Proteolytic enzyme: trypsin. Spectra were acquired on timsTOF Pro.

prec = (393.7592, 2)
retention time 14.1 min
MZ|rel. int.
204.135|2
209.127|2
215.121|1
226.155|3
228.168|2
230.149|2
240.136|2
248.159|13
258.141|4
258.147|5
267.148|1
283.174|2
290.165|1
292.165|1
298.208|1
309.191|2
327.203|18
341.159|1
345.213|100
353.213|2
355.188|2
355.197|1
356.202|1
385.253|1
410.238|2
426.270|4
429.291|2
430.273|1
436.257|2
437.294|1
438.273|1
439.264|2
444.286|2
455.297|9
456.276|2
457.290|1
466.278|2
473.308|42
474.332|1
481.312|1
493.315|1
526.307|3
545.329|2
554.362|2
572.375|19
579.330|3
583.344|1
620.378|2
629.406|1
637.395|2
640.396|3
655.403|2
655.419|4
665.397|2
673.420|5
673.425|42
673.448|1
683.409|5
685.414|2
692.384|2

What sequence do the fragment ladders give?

Neutral mass 785.504 Da (precursor m/z 393.7592, 2+).

y ions: C-terminus first, starting mass water plus a proton (19.018):
y2 248.159: +229.141 = a gap that may be K + T (this step gives no order)
y3 345.213: +97.054 = P
y4 473.308: +128.095 = K
y5 572.375: +99.067 = V
y6 673.425: +101.050 = T
Delta mass, final y ion to intact peptide (MH+): 113.09 = L/I

Putting the steps together: LTVKP<gap 229.141>. This is not a full sequence. L is written for L/I.

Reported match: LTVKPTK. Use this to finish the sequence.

- TK: calculated 229.143, observed 229.141
Peptide mass: 785.501 Da (calculated).

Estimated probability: 0.99
Fragment ions: internal KP (226.155), internal VK (228.168), y2-H2O (230.149), y2 (248.159), y3-H2O (327.203), y3 (345.213), internal TVKP (426.270), y4-H2O (455.297), y4-NH3 (456.276), y4 (473.308), y5-H2O (554.362), y5 (572.375), b6 (640.396), y6-H2O (655.419), y6 (673.425)